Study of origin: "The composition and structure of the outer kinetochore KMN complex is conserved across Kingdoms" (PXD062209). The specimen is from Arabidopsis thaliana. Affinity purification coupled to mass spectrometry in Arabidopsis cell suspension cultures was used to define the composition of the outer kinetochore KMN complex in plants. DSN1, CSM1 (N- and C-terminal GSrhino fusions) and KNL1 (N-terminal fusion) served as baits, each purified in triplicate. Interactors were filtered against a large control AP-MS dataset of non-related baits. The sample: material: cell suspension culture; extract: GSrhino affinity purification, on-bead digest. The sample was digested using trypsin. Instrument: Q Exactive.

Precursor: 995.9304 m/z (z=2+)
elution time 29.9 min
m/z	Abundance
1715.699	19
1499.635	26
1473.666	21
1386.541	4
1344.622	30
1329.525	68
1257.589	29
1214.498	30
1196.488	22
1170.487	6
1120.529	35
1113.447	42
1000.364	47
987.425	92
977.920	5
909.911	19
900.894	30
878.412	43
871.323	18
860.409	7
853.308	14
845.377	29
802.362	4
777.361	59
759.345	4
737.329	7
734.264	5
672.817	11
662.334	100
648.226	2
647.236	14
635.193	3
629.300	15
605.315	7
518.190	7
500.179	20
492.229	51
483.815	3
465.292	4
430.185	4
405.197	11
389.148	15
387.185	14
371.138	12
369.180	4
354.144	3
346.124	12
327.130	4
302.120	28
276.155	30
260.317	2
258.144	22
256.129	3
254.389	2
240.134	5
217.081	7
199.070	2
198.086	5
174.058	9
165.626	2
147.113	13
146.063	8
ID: (+42.01)-MQSEESHELTDGISEEK
Confidence in the match: very strong, 99%
PTMs: acetylation on the N-terminus; Molecular formula: C80H127N21O36S; Precursor error: -0.5 ppm; Measured neutral mass: 1989.846 Da; Order taken from the database: none
Peak assignments: a1 at 146.06, y1 at 147.11, b1 at 174.06, internal SE-H2O at 199.07, internal SE at 217.08, y2-H2O at 258.14, y2 at 276.16, b2 at 302.12, internal SEE at 346.12, b3-H2O at 371.14, y3-H2O at 387.19, b3 at 389.15, y3 at 405.20, y4 at 492.23, b4-H2O at 500.18, b4 at 518.19, y5 at 605.32, y11++ at 629.30, b5 at 647.24, y6 at 662.33, y12++ at 672.82, b6 at 734.26, y13++ at 737.33, y7-H2O at 759.35, y7 at 777.36, y15++ at 845.38, b7-H2O at 853.31, b7 at 871.32, y8 at 878.41, y16-NH3++ at 900.89, parent-NH3++ at 987.43, b8 at 1000.36, b9 at 1113.45, y10 at 1120.53, b10-H2O at 1196.49, b10 at 1214.50, y11 at 1257.59, b11 at 1329.53, y12 at 1344.62, b12 at 1386.54, y13 at 1473.67, b13 at 1499.64, b15 at 1715.70